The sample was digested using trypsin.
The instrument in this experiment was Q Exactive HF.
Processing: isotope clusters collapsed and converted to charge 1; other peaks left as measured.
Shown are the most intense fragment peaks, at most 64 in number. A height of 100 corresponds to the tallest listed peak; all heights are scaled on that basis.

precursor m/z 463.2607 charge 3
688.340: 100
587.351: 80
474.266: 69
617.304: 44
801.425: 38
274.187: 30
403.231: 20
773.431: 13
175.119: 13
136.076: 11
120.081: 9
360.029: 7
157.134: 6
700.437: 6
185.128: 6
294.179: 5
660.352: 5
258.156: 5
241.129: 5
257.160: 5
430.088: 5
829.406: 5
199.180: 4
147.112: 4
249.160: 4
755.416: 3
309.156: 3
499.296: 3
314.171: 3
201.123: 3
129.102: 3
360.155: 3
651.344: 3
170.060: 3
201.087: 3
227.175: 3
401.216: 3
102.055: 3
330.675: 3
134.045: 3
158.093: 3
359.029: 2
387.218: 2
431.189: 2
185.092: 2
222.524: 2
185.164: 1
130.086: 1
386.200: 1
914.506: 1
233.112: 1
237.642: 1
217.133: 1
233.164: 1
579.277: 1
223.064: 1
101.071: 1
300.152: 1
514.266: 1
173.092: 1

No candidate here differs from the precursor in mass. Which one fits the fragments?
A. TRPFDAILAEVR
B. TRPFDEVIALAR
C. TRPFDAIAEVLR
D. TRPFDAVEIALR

A: TRPFDAILAEVR. The b and y ion matches total 14 for A, 4 for B, 10 for C and 6 for D.

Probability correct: 99%
Fragment matches: 688.340 (b6), 587.351 (y5), 474.266 (y4), 617.304 (b5), 801.425 (b7), 274.187 (y2), 403.231 (y3), 773.431 (a7), 175.119 (y1), 120.081 (imm. F), 157.134 (int AI-CO), 700.437 (y6), 185.128 (int AI), 294.179 (y5++), 258.156 (b2), 241.129 (b2-NH3), 257.160 (y2-NH3), 199.180 (int IL-CO), 309.156 (b5++), 314.171 (int LAE), 360.155 (int PFD), 201.087 (int AE), 227.175 (int IL), 401.216 (b7++), 102.055 (imm. E), 158.093 (y1-NH3), 431.189 (int PFDA), 386.200 (y3-NH3), 914.506 (b8), 300.152 (b5-H2O++), 173.092 (int AE-CO)